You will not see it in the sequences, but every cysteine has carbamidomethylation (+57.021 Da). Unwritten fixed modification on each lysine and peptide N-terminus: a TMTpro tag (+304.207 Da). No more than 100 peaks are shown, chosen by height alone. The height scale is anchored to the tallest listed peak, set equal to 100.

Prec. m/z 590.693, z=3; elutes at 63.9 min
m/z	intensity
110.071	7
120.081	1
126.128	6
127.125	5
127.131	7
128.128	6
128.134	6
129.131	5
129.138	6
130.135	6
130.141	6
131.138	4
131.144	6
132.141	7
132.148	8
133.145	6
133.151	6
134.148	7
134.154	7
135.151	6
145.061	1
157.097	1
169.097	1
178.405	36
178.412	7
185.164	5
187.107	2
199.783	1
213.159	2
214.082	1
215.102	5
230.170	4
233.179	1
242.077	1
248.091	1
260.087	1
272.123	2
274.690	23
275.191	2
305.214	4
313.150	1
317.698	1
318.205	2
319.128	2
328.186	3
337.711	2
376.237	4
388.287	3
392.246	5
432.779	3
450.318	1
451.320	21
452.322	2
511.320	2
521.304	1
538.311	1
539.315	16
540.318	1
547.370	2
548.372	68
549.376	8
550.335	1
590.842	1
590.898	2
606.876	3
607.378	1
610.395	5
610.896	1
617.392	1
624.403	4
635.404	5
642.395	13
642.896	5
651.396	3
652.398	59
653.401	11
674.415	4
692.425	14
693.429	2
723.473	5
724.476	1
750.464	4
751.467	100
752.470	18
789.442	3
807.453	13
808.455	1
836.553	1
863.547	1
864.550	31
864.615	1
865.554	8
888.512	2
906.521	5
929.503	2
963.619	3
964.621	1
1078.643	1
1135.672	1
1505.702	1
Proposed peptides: {"SFLVIVDGSPK": 0.99}
Mods: only the fixed ones | Molecular formula: C70[13C]14H138N14[15N]4O22 | Calculated monoisotopic mass: 1769.0584 Da | Explained intensity: 83% | Cleavages seen: 10 of 10 | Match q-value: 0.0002 | From protein: GDNF-inducible zinc finger protein 1 (GZF1, Q9H116) | Organism: Homo sapiens | Measured neutral mass: 1769.057 Da
Fragment assignments:
451.320	y1
548.372	y2
274.690	y2++
635.404	y3
318.205	y3++
692.425	y4
807.453	y5
906.521	y6
392.246	b1
539.315	b2
652.398	b3
751.467	b4
864.550	b5
963.619	b6
1078.643	b7
1135.672	b8
617.392	y3-H2O
674.415	y4-H2O
337.711	y4-H2O++
789.442	y5-H2O
888.512	y6-H2O
521.304	b2-H2O
511.320	a2
624.403	a3
723.473	a4
836.553	a5
145.061	internal GS
185.164	internal LV-CO
187.107	internal VD-CO
213.159	internal LV
215.102	internal VD
242.077	internal DGS-H2O
260.087	internal DGS
272.123	internal VDG
328.186	internal IVD
120.081	immonium F
305.214	whole tag
126.128	tag reporter
127.125	tag reporter
127.131	tag reporter
128.128	tag reporter
128.134	tag reporter
129.131	tag reporter
129.138	tag reporter
130.135	tag reporter
130.141	tag reporter
131.138	tag reporter
131.144	tag reporter
132.141	tag reporter
132.148	tag reporter
133.145	tag reporter
133.151	tag reporter
134.148	tag reporter
134.154	tag reporter
135.151	tag reporter
275.191	y2++ isotope
452.322	y1 isotope
540.318	b2 isotope
549.376	y2 isotope
653.401	b3 isotope
693.429	y4 isotope
724.476	a4 isotope
752.470	b4 isotope
808.455	y5 isotope
865.554	b5 isotope
964.621	b6 isotope

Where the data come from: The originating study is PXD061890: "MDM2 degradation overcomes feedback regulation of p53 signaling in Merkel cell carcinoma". Biological source: Homo sapiens. Digest: trypsin. The spectra come from Orbitrap Fusion Lumos, and fragmentation was by HCD.